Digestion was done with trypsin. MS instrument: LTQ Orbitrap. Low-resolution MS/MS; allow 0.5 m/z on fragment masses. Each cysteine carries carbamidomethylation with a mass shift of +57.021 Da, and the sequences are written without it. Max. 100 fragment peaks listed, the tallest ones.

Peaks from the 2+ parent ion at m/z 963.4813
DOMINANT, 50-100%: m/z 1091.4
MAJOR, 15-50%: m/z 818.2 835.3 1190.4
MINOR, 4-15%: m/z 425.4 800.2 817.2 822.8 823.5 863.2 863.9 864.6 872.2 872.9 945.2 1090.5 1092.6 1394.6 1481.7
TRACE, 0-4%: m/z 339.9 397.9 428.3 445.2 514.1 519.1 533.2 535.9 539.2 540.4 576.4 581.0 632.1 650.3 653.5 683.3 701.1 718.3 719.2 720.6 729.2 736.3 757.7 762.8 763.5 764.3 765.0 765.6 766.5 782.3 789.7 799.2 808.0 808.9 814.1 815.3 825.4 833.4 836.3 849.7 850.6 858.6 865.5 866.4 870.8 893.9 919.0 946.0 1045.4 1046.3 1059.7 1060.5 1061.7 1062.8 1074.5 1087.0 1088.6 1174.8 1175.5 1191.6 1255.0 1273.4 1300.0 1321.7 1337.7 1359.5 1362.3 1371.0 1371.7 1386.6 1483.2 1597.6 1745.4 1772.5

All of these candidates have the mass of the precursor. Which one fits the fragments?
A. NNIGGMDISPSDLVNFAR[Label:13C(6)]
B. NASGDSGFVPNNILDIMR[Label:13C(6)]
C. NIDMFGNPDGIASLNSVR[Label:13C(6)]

Chosen: B (NASGDSGFVPNNILDIMR[Label:13C(6)]). Ion types: b and y; matched: 5 for A, 18 for B and 7 for C.

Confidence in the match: 0.99
Ion assignments: 1091.4 y9, 835.3 b9, 1190.4 y10, 818.2 b9-NH3, 817.2 b9-H2O, 1092.6 y9+i, 1394.6 y12, 1481.7 y13, 425.4 y3, 736.3 b8, 870.8 y16²⁺, 653.5 y5, 540.4 y4, 719.2 b8-NH3, 718.3 b8-H2O, 766.5 y6, 1273.4 b13, 1074.5 y9-NH3, 836.3 b9+i